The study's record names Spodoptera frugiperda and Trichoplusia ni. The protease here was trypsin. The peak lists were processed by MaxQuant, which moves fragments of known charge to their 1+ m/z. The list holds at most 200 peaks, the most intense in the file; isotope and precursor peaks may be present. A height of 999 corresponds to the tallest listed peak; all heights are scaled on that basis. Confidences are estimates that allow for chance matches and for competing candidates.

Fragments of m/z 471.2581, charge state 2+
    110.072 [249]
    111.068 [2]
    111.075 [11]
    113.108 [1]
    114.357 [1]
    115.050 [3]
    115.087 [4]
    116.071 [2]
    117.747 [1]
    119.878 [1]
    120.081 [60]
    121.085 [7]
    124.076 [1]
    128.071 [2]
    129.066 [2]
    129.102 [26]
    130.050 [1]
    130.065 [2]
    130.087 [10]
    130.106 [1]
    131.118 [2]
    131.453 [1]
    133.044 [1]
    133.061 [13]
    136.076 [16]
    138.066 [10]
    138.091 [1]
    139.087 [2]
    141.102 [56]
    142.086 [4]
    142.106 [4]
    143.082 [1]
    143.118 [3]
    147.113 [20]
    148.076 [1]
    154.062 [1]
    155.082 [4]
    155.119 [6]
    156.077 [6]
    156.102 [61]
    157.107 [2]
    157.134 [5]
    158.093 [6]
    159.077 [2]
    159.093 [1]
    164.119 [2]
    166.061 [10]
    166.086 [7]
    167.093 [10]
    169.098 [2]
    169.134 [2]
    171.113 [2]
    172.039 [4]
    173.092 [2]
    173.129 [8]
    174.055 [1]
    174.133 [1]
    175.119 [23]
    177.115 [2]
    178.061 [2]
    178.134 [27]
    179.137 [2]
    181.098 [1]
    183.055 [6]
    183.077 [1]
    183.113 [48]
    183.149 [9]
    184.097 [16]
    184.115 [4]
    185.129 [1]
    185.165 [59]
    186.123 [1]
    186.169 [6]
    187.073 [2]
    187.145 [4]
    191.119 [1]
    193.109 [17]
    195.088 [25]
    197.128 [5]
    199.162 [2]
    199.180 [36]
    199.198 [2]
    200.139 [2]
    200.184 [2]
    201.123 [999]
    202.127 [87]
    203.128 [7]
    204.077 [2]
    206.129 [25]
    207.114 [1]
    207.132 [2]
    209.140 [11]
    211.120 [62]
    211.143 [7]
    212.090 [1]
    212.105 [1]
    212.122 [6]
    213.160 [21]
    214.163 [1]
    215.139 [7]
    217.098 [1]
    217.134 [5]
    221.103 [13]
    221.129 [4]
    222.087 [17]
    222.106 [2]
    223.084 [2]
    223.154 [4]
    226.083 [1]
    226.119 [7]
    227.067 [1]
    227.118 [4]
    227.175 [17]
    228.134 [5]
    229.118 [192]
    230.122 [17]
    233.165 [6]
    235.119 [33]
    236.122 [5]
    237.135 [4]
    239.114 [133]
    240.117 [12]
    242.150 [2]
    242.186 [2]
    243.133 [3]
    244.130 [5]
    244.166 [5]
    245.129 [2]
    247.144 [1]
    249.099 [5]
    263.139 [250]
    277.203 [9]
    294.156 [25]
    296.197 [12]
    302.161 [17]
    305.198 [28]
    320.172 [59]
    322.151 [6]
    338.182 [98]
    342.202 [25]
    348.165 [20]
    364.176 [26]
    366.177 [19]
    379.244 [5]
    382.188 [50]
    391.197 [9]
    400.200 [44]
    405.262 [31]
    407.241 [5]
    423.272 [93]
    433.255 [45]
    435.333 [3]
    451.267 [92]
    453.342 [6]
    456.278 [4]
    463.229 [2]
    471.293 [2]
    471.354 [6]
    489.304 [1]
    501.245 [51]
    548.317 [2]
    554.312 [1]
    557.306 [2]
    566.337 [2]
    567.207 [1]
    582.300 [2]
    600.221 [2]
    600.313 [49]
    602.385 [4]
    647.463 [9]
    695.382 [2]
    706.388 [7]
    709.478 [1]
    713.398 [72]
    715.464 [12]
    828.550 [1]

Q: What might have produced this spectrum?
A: DILVTHPF (secure, 98%)

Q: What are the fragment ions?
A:
| m/z | ion |
|---|---|
| 166.09 | y1+ +F |
| 263.14 | y2+ +P |
| 400.20 | y3+ +H |
| 501.25 | y4+ +T |
| 600.31 | y5+ +V |
| 713.40 | y6+ +L |
| 229.12 | b2+ +DI |
| 342.20 | b3+ +L |
| 148.08 | y1-H2O+ |
| 245.13 | y2-H2O+ |
| 382.19 | y3-H2O+ |
| 582.30 | y5-H2O+ |
| 695.38 | y6-H2O+ |
| 201.12 | a2+ |
| 185.17 | int. LV-CO |
| 199.18 | int. IL-CO |
| 211.12 | int. TH-CO |
| 213.16 | int. LV |
| 221.10 | int. TH-H2O |
| 227.18 | int. IL |
| 235.12 | int. HP |
| 239.11 | int. TH |
| 320.17 | int. VTH-H2O |
| 338.18 | int. VTH |
| 451.27 | int. LVTH |
| 110.07 | imm H |
| 120.08 | imm F |
| 111.08 | imm H 13C |
| 121.09 | imm F 13C |
| 186.17 | int. LV-CO 13C |
| 200.18 | int. IL-CO 13C |
| 202.13 | a2+ 13C |
| 203.13 | a2+ 13C2 |
| 214.16 | int. LV 13C |
| 222.11 | int. TH-H2O 13C |
| 230.12 | b2+ 13C |
| 236.12 | int. HP 13C |
| 240.12 | int. TH 13C |

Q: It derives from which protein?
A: peptidylprolyl isomerase (SFRICE_025938, A0A2H1X0J5, Spodoptera frugiperda), residues 1944 to 1951 (not unique: other genes encoding it, 5).

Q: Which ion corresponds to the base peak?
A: That's a2+ at m/z 201.123, in other words the first 2 residues (DI), charge 1+, minus CO.

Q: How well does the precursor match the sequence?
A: Theoretical m/z 471.2582; mass error -0.2 ppm.